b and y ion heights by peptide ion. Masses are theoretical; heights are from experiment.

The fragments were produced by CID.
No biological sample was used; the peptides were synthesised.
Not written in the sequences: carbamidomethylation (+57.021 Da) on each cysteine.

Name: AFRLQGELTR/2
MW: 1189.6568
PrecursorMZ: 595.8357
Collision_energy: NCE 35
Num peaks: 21
175.12 12 y1
219.11 8 b2
276.17 10 y2
375.21 25 b3
389.25 68 y3
401.71 1 b7++
458.26 5 b8++
486.78 12 y8++
488.30 8 b4
508.78 8 b9++
518.29 7 y4
560.32 10 y9++
575.31 59 y5
616.36 19 b5
673.38 9 b6
703.37 43 y6
802.42 100 b7
816.46 85 y7
915.50 39 b8
972.56 18 y8
1016.55 40 b9

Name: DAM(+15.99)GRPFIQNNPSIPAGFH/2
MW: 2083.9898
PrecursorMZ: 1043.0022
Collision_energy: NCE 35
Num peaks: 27
360.17 4 y3
391.13 3 b4
431.20 1 y4
528.26 85 y5
547.23 4 b5
641.34 4 y6
728.37 1 y7
791.35 1 b7
825.43 22 y8
876.45 5 y16++
904.43 8 b8
939.47 5 y9
949.97 4 y17++
965.47 5 b18++
985.49 26 y18++
1032.49 3 b9
1053.51 1 y10
1146.54 5 b10
1181.57 3 y11
1260.58 21 b11
1294.65 1 y12
1444.66 4 b13
1538.78 5 y14
1557.75 100 b14
1725.84 4 b16
1782.86 3 b17
1929.93 10 b18

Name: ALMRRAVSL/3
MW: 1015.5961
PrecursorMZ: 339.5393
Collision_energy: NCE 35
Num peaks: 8
132.10 4 y1
185.13 3 b2
219.13 3 y2
318.20 5 y3
399.74 10 b7++
416.74 32 y7++
443.26 100 b8++
473.29 3 y8++

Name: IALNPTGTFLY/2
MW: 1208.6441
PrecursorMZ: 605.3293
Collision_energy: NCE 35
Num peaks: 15
182.08 22 y1
185.13 3 b2
295.17 19 y2
298.21 8 b3
412.26 43 b4
442.23 14 y3
509.31 3 b5
543.28 6 y4
667.38 6 b7
701.35 3 y6
768.43 16 b8
798.40 59 y7
912.45 13 y8
915.49 53 b9
1028.58 100 b10